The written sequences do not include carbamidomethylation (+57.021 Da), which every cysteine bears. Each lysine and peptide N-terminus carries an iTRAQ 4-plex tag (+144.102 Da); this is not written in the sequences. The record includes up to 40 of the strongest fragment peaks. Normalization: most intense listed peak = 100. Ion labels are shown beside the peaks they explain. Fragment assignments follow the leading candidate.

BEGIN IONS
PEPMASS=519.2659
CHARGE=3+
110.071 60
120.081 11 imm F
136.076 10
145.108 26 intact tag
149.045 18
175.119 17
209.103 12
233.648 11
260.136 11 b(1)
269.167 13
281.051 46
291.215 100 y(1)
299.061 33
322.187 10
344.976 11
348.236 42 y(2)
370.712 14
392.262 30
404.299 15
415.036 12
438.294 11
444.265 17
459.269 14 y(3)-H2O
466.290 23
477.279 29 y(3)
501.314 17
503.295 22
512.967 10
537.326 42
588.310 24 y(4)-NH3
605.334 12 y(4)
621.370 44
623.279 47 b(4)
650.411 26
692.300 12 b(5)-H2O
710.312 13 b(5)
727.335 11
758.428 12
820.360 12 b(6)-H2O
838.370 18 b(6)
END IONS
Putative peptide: DFTDSQLQEGK
Match confidence: 99%
Other contenders: none close
Precursor mass error: -0.7 ppm | Intensity explained: 40% | Bond coverage: 8 of 10 | Protein match: Transgelin (Tagln, P37804) | Protein positions: 162-172 | Protein's organism: Mus musculus | Neutral mass: 1554.776 Da

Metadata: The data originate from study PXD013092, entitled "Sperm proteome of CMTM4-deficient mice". Species: Mus musculus. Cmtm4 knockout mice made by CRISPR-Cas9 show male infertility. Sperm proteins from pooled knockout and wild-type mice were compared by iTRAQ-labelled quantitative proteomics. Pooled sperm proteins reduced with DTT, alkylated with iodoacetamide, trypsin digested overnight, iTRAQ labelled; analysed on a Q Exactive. Sample details: material: sperm; itraq mix: Cmtm4 knockout and wild type. Digestion: trypsin. What were the spectra measured on? Q Exactive.